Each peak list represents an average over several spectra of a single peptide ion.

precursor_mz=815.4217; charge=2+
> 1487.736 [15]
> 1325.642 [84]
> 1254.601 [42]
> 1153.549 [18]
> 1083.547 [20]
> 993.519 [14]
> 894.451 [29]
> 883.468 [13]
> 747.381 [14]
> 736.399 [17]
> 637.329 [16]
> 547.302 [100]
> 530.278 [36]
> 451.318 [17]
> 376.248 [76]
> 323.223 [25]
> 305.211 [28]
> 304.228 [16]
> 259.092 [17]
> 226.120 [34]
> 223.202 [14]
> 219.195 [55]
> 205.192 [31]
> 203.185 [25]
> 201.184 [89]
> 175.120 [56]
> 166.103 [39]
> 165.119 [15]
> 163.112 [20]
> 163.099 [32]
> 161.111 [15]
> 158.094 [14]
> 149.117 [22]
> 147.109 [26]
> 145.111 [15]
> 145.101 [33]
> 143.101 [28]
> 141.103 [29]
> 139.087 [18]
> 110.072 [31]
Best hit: [iTRAQ8plex]-ATC[Carbamidomethyl]VFAEPQFR
Posterior probability: 0.99
Mods: an iTRAQ 8-plex tag on the N-terminus and carbamidomethylation on C3
Calculated monoisotopic mass: 1628.8288 Da
Backbone bonds with an ion: 7 of 10
From protein: High-affinity zinc uptake system protein ZnuA (znuA, P39172)
Protein's organism: Escherichia coli
Order not fixed by the main ion series: A6-E7, P8-F10
Fragment assignments: y1-NH3 158.094; y1 175.120; tag ion 305.211; b1 376.248; y4-NH3 530.278; y4 547.302; b3 637.329; b4 736.399; y6 747.381; b5 883.468; y7 894.451; y8 993.519; b7 1083.547; y9 1153.549; y10 1254.601

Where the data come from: The sample is from Escherichia coli. Fragmentation was done with HCD.